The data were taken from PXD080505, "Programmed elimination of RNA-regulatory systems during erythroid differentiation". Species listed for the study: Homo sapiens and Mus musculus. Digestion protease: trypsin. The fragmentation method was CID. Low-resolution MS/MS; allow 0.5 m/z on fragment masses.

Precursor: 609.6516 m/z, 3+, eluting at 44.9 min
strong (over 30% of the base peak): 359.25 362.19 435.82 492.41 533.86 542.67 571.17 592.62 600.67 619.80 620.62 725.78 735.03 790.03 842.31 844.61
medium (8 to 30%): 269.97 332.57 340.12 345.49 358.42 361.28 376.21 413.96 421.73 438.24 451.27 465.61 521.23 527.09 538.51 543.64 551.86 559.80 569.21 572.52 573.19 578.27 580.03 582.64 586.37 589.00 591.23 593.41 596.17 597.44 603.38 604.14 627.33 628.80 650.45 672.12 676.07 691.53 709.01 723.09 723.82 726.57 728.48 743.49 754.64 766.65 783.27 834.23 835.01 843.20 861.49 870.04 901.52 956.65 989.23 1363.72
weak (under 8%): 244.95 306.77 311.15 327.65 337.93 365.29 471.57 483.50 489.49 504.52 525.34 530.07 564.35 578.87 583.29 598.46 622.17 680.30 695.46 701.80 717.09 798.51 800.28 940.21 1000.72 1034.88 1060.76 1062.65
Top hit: (+229.16)-PC(+57.02)VHFLTATPDPSR (0.99)
Monoisotopic mass: 1825.9348 Da; Error: -1.0 ppm; Explained intensity: 35%; Order taken from the database: P1-V3, P10-D11, P12-R14
Fragment assignments: 359.25 [y3], 362.19 [b4 2+], 435.82 [b5 2+], 492.41 [b6 2+], 533.86 [b7-H2O 2+], 542.67 [b7 2+], 571.17 [y5], 578.27 [b8 2+], 586.37 [b3], 628.80 [b9 2+], 695.46 [a4], 735.03 [b11 2+], 743.49 [y7], 844.61 [y8]